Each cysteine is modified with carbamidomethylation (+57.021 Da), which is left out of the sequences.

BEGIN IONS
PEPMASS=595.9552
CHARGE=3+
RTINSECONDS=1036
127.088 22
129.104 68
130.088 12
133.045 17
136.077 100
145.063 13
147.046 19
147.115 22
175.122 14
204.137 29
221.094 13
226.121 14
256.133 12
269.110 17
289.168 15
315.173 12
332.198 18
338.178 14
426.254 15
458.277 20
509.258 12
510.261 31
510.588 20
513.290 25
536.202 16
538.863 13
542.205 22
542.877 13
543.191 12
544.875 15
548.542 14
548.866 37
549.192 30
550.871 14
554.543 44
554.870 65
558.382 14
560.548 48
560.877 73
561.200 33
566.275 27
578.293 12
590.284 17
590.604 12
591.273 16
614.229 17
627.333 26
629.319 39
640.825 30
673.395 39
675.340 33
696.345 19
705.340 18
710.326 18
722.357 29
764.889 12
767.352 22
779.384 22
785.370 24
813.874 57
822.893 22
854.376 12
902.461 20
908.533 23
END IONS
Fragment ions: y1+ +K at 147.115; y2+ +G at 204.137; y3+ +Q at 332.198; y6+ +DLI at 673.395; y8++ +NK at 458.277; y12++ at 696.345; y13++ +H at 764.889; y13+++ at 510.261; y1-H2O+ at 129.104; y1-NH3+ at 130.088; y3-NH3+ at 315.173; a1+ at 133.045; p-NH3+++ at 590.284
Suggested sequence: CPHMTEDNKDLIQGK [high, 85%]
Modified residues: only the fixed ones
Chemical formula: C73H120N22O26S2
Monoisotopic mass: 1784.8186 Da
Precursor error: +14.1 ppm
From protein: Protein disulfide-isomerase A3 (PDIA3, P30101)
Specificity: one end was not made by the enzyme

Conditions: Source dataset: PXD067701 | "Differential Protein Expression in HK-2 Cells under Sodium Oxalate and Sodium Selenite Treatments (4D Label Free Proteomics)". The sample was sourced from Homo sapiens. Recorded for this sample: strain: HK-2; material: cells. enzyme=trypsin. Mass spectrometer: Q Exactive. Fragmentation method: HCD.